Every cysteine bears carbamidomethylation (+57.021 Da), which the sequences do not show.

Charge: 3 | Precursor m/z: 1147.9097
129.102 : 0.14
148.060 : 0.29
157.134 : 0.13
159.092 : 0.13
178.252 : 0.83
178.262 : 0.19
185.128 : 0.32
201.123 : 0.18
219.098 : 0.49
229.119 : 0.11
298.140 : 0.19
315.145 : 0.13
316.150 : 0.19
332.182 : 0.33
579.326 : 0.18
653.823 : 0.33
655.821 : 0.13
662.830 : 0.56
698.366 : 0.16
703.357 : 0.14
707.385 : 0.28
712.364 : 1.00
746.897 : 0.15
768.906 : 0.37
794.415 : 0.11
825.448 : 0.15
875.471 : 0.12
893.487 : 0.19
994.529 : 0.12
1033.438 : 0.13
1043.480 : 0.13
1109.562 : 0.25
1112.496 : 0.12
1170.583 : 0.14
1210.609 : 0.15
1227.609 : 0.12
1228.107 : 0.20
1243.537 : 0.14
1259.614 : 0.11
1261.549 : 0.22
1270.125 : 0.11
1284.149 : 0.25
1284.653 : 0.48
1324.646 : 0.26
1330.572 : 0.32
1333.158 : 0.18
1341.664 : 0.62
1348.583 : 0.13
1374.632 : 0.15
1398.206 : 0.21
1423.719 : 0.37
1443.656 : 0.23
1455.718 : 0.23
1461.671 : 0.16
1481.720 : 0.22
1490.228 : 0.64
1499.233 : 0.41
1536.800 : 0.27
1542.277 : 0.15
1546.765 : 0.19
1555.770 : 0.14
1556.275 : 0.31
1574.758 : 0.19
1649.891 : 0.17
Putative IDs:
- ISQIHQSVTDTNVILSMDNSRNLDLDSIIAE - 99%
PTMs: none | Elemental formula: C144H241N41O54S | Theoretical neutral mass: 3440.7093 Da | Precursor mass error: -0.6 ppm | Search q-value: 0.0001 | Source protein: Keratin, type II cytoskeletal 2 epidermal (KRT2, P35908) | Location: 321-351 | Measured neutral mass: 3440.707 Da | Residues the ladder does not order: I1-S2, Q3-H5, S16-M17, D18-R21
Annotated peaks:
129.102 : 0.14 "unassigned"
148.060 : 0.29 "y1"
157.134 : 0.13 "internal-IA-28"
159.092 : 0.13 "unassigned"
178.252 : 0.83 "unassigned"
178.262 : 0.19 "unassigned"
185.128 : 0.32 "internal-IA"
201.123 : 0.18 "b2"
219.098 : 0.49 "y2"
229.119 : 0.11 "internal-LD"
298.140 : 0.19 "internal-VTD-18"
315.145 : 0.13 "unassigned"
316.150 : 0.19 "internal-VTD"
332.182 : 0.33 "y3"
579.326 : 0.18 "b5"
653.823 : 0.33 "b12-18^2"
655.821 : 0.13 "unassigned"
662.830 : 0.56 "b12^2"
698.366 : 0.16 "unassigned"
703.357 : 0.14 "b13-18^2"
707.385 : 0.28 "b6"
712.364 : 1.00 "b13^2"
746.897 : 0.15 "unassigned"
768.906 : 0.37 "b14^2"
794.415 : 0.11 "b7"
825.448 : 0.15 "b15^2"
875.471 : 0.12 "b8-18"
893.487 : 0.19 "b8"
994.529 : 0.12 "b9"
1033.438 : 0.13 "unassigned"
1043.480 : 0.13 "unassigned"
1109.562 : 0.25 "b10"
1112.496 : 0.12 "unassigned"
1170.583 : 0.14 "b21^2"
1210.609 : 0.15 "b11"
1227.609 : 0.12 "b22^2"
1228.107 : 0.20 "b22^2 13C"
1243.537 : 0.14 "unassigned"
1259.614 : 0.11 "unassigned"
1261.549 : 0.22 "unassigned"
1270.125 : 0.11 "unassigned"
1284.149 : 0.25 "b23^2"
1284.653 : 0.48 "b23^2 13C"
1324.646 : 0.26 "b12"
1330.572 : 0.32 "unassigned"
1333.158 : 0.18 "b24-17^2"
1341.664 : 0.62 "b24^2"
1348.583 : 0.13 "unassigned"
1374.632 : 0.15 "unassigned"
1398.206 : 0.21 "b25^2"
1423.719 : 0.37 "b13"
1443.656 : 0.23 "unassigned"
1455.718 : 0.23 "b26^2"
1461.671 : 0.16 "unassigned"
1481.720 : 0.22 "unassigned"
1490.228 : 0.64 "b27-18^2"
1499.233 : 0.41 "b27^2"
1536.800 : 0.27 "b14"
1542.277 : 0.15 "unassigned"
1546.765 : 0.19 "b28-18^2"
1555.770 : 0.14 "b28^2"
1556.275 : 0.31 "b28^2 13C"
1574.758 : 0.19 "y14"
1649.891 : 0.17 "b15"

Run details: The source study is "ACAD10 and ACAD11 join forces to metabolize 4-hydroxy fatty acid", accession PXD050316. Sample: Homo sapiens. The study examines how ACAD10 and ACAD11 metabolize 4-hydroxy fatty acids and how ACAD10 is internally cleaved during maturation. This dataset contains proteomic analysis of HA-tagged ACAD10 pulled down from HepG2 cells, used to map the internal cleavage site of ACAD10 by searching with trypsin or GluC (semi-specific) digestion settings. HA/SBP-tagged ACAD10 affinity-purified from HepG2 lysate with anti-HA or streptavidin beads; S-Trap digestion with trypsin/LysC; nano-LC reversed-phase C18 gradient; Orbitrap Fusion Lumos DDA with HCD, Orbitrap MS1/MS2; Proteome Discoverer Sequest search. Sample conditions: material: cell lysate affinity pull-down; extract: anti-HA pull-down. Protease used: Glu-C. MS instrument: Orbitrap Fusion Lumos | fragmentation: HCD.